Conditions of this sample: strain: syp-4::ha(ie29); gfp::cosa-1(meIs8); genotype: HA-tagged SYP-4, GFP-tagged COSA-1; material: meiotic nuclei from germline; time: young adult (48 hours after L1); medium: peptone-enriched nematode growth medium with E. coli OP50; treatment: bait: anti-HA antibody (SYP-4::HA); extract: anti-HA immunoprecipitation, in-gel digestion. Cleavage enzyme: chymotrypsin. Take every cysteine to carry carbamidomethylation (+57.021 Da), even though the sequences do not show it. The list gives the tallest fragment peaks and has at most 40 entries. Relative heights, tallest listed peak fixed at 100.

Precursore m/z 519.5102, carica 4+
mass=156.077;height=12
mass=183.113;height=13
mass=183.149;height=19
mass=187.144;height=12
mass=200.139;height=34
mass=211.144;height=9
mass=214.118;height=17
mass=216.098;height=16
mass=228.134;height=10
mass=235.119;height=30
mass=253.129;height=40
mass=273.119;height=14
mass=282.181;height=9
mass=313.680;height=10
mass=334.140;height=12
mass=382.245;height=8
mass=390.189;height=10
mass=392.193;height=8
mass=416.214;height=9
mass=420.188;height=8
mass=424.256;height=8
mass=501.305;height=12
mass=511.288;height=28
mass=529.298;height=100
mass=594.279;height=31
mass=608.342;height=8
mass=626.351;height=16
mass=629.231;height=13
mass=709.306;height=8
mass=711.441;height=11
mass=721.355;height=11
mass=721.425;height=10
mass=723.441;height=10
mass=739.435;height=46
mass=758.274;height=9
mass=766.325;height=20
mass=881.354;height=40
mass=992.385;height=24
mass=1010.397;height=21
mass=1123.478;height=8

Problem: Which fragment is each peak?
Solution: 156.077 -> y1 | 183.113 -> b2-NH3 | 183.149 -> int IP-CO | 200.139 -> b2 | 211.144 -> int IP | 214.118 -> int VN | 228.134 -> int NL | 235.119 -> y2-H2O | 253.129 -> y2 | 313.680 -> b6^2 | 390.189 -> y3 | 416.214 -> b4 | 424.256 -> int PIVN | 501.305 -> a5 | 511.288 -> b5-H2O | 529.298 -> b5 | 594.279 -> y5 | 608.342 -> b6-H2O | 626.351 -> b6 | 709.306 -> y6 | 711.441 -> a7 | 721.425 -> b7-H2O | 739.435 -> b7 | 766.325 -> y7 | 881.354 -> y8 | 992.385 -> y9-H2O | 1010.397 -> y9 | 1123.478 -> y10

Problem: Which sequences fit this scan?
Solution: KAESIPIVNLEDGDGFHPH [99%]

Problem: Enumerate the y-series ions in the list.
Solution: y1, y2, y3, y5, y6, y7, y8, y9 and y10.

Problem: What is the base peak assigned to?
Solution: The peak at m/z 529.298 belongs to b5, i.e. the first 5 residues (KAESI), charge 1+.

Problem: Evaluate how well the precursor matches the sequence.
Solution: m/z calculated: 519.5103. Resulting error: -0.1 ppm.

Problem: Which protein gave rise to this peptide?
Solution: Arylesterase (poml-4, Q2V071), residues 93 to 111; the same sequence is also encoded elsewhere (other genes: 1).